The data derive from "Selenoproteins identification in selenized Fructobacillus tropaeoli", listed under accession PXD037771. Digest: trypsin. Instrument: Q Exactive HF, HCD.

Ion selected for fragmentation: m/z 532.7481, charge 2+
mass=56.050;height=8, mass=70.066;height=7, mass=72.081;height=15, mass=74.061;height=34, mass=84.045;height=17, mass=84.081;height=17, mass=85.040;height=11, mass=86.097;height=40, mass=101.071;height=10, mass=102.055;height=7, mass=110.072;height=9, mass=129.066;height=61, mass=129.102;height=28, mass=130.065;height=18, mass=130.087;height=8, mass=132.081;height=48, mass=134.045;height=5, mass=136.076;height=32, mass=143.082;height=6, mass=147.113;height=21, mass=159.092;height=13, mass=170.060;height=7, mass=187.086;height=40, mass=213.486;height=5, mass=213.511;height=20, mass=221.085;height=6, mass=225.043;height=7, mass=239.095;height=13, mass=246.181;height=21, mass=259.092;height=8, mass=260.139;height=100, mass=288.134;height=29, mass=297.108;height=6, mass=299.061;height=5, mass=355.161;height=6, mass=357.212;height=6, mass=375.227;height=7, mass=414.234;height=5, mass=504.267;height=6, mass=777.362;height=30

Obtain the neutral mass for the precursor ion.
In daltons, 1063.482, from (m/z − 1.00728) × 2.

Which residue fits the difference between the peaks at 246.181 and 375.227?
Gap of 129.046 observed, consistent with residue mass 129.043 for glutamate (E).

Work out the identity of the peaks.
147.113 (y1 +K); 246.181 (y2 +V); 375.227 (y3 +E); 504.267 (y4 +E); 777.362 (y7 +GSE); 288.134 (b2 +TW); 129.102 (y1-H2O); 130.087 (y1-NH3); 357.212 (y3-H2O); 74.061 (a1); 260.139 (a2); 72.081 (immonium V); 84.045 (immonium E-H2O); 84.081 (immonium K-NH3); 102.055 (immonium E); 159.092 (immonium W)

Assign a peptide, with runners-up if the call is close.
  TWGSEEEVK	very strong

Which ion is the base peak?
The peak at m/z 260.139 is the ion a2, which here means the first 2 residues (TW), charge 1+, minus CO.